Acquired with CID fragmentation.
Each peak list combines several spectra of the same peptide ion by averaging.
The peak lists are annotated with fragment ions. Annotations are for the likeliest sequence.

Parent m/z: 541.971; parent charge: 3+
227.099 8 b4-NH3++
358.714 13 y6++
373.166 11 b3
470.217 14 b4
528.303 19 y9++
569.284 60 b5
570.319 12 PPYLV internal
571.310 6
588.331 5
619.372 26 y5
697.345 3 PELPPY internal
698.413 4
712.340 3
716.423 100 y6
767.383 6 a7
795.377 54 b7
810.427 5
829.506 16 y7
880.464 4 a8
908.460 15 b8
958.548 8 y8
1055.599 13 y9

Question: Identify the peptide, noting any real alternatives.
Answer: KEDPVPELPPYLVK
P(correct): 99%

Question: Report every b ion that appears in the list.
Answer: b3, b4, b5, b7 and b8.

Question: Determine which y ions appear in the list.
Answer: y5, y6, y7, y8 and y9.

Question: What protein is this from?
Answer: DIMBOA UDP-glucosyltransferase BX9 (BX9, B4G072), residues 165 to 178.